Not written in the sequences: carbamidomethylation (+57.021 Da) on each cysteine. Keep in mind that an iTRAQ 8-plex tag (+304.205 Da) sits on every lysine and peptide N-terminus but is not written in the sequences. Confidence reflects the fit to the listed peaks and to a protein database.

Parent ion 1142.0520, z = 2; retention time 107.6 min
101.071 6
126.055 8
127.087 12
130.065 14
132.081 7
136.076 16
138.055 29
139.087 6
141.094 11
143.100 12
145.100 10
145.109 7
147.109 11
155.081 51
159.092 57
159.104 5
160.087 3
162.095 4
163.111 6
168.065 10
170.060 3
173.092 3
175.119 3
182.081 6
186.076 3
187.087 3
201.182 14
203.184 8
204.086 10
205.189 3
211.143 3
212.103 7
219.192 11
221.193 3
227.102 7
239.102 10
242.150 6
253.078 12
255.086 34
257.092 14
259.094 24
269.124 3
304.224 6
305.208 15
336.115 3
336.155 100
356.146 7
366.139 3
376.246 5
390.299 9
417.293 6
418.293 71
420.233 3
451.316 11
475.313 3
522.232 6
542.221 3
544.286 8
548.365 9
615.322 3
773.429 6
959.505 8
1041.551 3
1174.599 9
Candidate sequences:
  LPEEWSQWLGGSSWPGY (high, 99%)
PTMs: only the fixed ones | Chemical formula: C101[13C]7H147N24[15N]O30 | Monoisotopic mass: 2282.0951 Da | Error: -2.5 ppm | Bond coverage: 8 of 16 | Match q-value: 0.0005 | Organism: Homo sapiens | Measured neutral mass: 2282.089 Da | Termini: one end was not made by the enzyme | Stretches of unproven order: P2-E4, S6-Q7, W8-S13
Fragment assignments:
  336.155 y3
  418.293 b1
  159.092 Imm-W
  136.076 Imm-Y
  239.102 y2
  390.299 a1
  1174.599 b7
  959.505 b5
  356.146 int. PEE
  182.081 y1
  101.071 Imm-Q
  773.429 b4
  522.232 y4
  542.221 int. PEEW

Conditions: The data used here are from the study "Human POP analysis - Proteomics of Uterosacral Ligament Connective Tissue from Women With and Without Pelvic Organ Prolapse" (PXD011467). Sample: Homo sapiens. Recorded for this sample: material: uterosacral ligament connective tissue. Enzyme: trypsin. Analysis was carried out on Q Exactive.